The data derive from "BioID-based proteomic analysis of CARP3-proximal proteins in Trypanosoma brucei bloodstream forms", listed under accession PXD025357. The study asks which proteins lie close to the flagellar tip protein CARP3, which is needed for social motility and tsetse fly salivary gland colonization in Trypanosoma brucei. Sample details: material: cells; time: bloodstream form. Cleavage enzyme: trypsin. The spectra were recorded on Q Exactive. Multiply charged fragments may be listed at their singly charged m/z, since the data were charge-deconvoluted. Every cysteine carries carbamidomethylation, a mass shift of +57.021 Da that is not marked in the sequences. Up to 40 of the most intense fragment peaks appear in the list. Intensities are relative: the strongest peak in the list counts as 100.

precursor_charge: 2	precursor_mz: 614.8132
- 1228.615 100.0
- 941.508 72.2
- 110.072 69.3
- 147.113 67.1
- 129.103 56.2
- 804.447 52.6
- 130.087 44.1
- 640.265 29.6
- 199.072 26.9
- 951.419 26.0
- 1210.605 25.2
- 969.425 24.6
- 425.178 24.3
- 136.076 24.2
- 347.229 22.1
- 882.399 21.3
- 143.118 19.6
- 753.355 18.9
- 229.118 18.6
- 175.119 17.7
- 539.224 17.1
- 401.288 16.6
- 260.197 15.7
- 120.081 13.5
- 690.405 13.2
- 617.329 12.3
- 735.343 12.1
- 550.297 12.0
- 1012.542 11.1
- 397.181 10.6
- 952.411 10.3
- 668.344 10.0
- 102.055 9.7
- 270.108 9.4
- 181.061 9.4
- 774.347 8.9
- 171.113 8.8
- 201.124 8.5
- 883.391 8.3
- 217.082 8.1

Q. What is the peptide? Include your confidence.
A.
1. [Acetyl]-SSAHNTLESIK: firm, 99%

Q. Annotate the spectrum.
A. 102.055 [a1+], 110.072 [Imm-H], 129.103 [y1-H2O+], 130.087 [y1-NH3+], 147.113 [y1+], 199.072 [b2-H2O+], 201.124 [internal-SI], 217.082 [b2+], 260.197 [y2+], 270.108 [b3-H2O+], 347.229 [y3+], 397.181 [a4+], 425.178 [b4+], 539.224 [b5+], 550.297 [y10++], 640.265 [b6+], 690.405 [y6+], 735.343 [b7-H2O+], 753.355 [b7+], 804.447 [y7+], 882.399 [b8+], 941.508 [y8+], 951.419 [b9-H2O+], 952.411 [b9-NH3+], 969.425 [b9+], 1012.542 [y9+], 1228.615 [p+]

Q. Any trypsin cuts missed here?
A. Missed sites: 0.